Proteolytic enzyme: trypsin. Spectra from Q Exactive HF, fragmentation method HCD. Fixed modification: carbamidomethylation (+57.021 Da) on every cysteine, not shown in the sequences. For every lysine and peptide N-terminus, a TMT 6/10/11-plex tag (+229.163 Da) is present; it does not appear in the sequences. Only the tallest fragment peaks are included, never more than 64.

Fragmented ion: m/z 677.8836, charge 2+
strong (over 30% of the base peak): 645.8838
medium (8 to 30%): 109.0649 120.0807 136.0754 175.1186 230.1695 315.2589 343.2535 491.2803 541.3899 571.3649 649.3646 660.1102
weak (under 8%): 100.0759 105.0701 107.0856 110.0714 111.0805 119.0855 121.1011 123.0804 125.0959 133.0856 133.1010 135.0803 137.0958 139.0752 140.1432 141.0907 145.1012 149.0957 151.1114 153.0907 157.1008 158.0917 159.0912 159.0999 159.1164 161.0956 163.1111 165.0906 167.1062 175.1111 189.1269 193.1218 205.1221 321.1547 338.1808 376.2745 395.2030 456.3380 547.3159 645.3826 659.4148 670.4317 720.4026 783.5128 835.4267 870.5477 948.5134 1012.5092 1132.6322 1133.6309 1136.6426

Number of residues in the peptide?
9 amino acid residues.

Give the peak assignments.
| m/z | ion |
|---|---|
| 136.0754 | imm Y |
| 158.0917 | y1-NH3 |
| 175.1186 | y1 |
| 230.1695 | intact tag |
| 315.2589 | a1 |
| 321.1547 | y2-NH3 |
| 338.1808 | y2 |
| 343.2535 | b1 |
| 456.3380 | b2 |
| 571.3649 | b3 |
| 645.8838 | precursor-CH4SO^2 |
| 670.4317 | b4 |
| 720.4026 | y6-CH4SO |
| 783.5128 | b5 |
| 835.4267 | y7-CH4SO |
| 870.5477 | b6 |
| 948.5134 | y8-CH4SO |
| 1012.5092 | y8 |

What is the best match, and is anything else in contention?
LIDVISM(+15.99)YR
Chance of being right: 99%

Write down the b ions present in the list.
b1, b2, b3, b4, b5 and b6.

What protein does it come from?
Apolipoprotein B-100 (APOB, P04114), residues 4262 to 4270.

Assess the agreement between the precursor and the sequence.
Error in ppm: -0.2 (calculated m/z 677.8837).

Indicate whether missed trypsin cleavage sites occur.
No, none.